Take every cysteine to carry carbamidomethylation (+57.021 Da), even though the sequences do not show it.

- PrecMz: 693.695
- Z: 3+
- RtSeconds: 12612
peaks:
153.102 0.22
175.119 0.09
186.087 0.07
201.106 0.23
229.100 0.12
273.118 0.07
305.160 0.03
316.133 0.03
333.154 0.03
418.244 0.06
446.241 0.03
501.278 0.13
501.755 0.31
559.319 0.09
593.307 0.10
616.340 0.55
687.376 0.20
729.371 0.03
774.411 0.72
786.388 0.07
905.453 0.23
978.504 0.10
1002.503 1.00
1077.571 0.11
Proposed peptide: AGGFLFLSGQVPMSAGGEVVR - 99%
Mods: none; Monoisotopic mass: 2078.0619 Da
Ion assignments:
* 175.12 = y1
* 559.32 = y5
* 616.34 = y6
* 687.38 = y7
* 774.41 = y8
* 905.45 = y9
* 1002.50 = y10
* 501.76 = y10++
* 186.09 = b3
* 333.15 = b4
* 446.24 = b5
* 593.31 = b6
* 978.50 = b10
* 1077.57 = b11
* 305.16 = a4
* 418.24 = a5
* 201.11 = internal PM-CO
* 229.10 = internal PM
* 273.12 = internal SGQ
* 316.13 = internal PMS

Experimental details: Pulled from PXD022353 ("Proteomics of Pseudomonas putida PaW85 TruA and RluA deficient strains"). The sample was taken from Pseudomonas putida KT2440. Sample conditions: strain: PaW85 (KT2440 isogenic); material: whole cells; genotype: wild type; medium: M9 glucose + casamino acids; time: mid-log phase. Digested with trypsin. Note that the instrument was LTQ Orbitrap XL.